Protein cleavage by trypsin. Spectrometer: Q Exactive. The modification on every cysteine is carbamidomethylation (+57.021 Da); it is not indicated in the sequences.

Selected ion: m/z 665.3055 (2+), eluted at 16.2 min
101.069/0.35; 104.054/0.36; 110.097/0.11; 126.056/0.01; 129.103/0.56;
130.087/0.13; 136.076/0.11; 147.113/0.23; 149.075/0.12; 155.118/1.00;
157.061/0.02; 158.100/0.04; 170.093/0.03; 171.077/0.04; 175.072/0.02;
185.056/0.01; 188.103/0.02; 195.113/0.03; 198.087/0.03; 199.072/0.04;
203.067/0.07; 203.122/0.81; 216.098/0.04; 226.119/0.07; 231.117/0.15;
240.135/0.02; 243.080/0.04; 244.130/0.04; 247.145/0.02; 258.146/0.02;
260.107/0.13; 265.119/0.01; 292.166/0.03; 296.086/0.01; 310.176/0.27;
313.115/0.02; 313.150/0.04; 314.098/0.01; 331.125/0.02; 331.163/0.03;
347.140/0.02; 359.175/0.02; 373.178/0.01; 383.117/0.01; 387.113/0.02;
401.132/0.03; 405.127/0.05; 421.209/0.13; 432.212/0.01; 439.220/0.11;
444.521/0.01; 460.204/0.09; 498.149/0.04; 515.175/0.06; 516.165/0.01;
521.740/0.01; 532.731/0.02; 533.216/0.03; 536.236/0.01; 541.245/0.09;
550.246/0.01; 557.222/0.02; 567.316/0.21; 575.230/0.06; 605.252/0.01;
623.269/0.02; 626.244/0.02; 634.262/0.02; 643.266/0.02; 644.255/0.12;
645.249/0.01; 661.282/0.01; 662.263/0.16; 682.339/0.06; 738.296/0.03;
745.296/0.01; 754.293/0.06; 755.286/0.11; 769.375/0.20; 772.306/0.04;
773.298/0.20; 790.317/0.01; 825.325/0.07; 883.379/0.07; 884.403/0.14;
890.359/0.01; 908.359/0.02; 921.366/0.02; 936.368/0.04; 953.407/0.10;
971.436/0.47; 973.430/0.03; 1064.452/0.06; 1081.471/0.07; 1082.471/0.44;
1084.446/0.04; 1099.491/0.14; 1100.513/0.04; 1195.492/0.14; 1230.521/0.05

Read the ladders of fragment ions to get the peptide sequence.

The precursor appears at m/z 665.3055 with charge 2+; its neutral mass is 1328.596 Da.

From the C-terminus, the y series, with water plus one proton (19.018) as its origin:
y1 147.113: +128.095 = K
y2 310.176: +163.063 = Y
y3 439.220: +129.044 = E
y4 567.316: +128.096 = K
y5 682.339: +115.023 = D
y6 769.375: +87.036 = S
y7 884.403: +115.028 = D
y8 971.436: +87.033 = S
y9 1099.491: +128.055 = Q
The last y ion falls 230.11 short of MH+, which corresponds to perhaps M + V (order unknown)

b ladder, starting at 1.007 for a proton, read from the N-terminus:
b2 231.117: +230.110 = perhaps E + T, or M + V (order unknown)
b3 359.175: +128.058 = Q

Result: {230.110}QSDSDKEYK, incomplete where a mass is shown.

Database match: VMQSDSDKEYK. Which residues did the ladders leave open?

The gap of 230.110 is VM, calculated 230.109.
Whole peptide: calculated 1328.592 Da, measured 1328.596.

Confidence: near certain, 99%
Assignments: {"y1 +K": 147.11, "y2 +Y": 310.18, "y3 +E": 439.22, "y4 +K": 567.32, "y5 +D": 682.34, "y6 +S": 769.38, "y7 +D": 884.40, "y8 +S": 971.44, "y9 +Q": 1099.49, "y9++": 550.25, "b2 +VM": 231.12, "b3 +Q": 359.18, "y1-H2O": 129.10, "y1-NH3": 130.09, "y2-H2O": 292.17, "y3-H2O": 421.21, "y9-NH3": 1082.47, "y9-H2O++": 541.25, "a2": 203.12, "internal SD-CO": 175.07, "internal SD-H2O": 185.06, "internal QS-CO": 188.10, "internal QS-H2O": 198.09, "internal SD": 203.07, "internal QS": 216.10, "internal KE-H2O": 240.14, "internal DK": 244.13, "internal KE": 258.15, "internal MQ": 260.11, "internal QSD-H2O": 313.12, "internal SDK-H2O": 313.15, "internal QSD": 331.13, "internal SDK": 331.16, "internal MQS": 347.14, "internal SDSD": 405.13, "internal SDKE": 460.20, "internal DKEY": 536.24, "immonium M": 104.05, "immonium Y": 136.08}